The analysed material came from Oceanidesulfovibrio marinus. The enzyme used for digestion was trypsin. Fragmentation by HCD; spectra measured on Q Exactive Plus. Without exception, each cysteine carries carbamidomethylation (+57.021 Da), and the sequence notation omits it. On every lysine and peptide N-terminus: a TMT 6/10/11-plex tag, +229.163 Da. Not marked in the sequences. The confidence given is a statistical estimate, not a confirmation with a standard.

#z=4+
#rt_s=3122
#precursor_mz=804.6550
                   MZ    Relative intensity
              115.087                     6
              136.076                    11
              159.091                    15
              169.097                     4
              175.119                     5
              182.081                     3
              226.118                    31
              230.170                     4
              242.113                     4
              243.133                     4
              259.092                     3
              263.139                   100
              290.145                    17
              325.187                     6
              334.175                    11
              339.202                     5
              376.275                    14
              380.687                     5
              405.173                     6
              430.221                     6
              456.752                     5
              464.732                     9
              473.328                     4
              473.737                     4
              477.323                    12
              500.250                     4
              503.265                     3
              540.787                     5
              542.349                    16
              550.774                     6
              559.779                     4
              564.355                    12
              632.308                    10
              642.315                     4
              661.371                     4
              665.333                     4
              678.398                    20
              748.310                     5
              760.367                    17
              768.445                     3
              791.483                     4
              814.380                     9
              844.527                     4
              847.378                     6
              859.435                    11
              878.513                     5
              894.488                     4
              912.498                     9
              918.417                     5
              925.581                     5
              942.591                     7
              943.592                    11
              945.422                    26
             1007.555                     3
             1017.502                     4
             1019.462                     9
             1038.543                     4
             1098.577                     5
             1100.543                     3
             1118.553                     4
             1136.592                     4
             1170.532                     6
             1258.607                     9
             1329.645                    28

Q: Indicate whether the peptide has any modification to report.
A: Modifications to report: none.

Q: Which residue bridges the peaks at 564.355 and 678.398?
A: Measured gap 114.043 versus residue mass 114.043: a match to asparagine (N).

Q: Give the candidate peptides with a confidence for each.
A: DASEQVSATYEEQVAELEESLNSTK - 0.99

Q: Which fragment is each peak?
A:
136.076 → immonium Y
230.170 → tag ion
376.275 → y1
477.323 → y2
503.265 → b3
564.355 → y3
632.308 → b4
661.371 → y4-NH3
678.398 → y4
760.367 → b5
791.483 → y5
859.435 → b6
878.513 → y6
1007.555 → y7
1017.502 → b8
1100.543 → b9-H2O
1118.553 → b9
1136.592 → y8

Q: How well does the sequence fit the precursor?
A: Since the calculated m/z is 804.6515, the error works out to +4.3 ppm.

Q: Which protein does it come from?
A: Uncharacterized protein (E8L03_09015, A0ABX6NEM5), residues 75 to 99; number of other genes with the same peptide: 1.

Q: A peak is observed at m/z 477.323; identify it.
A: m/z 477.323: y2, the last 2 residues (TK), charge 1+.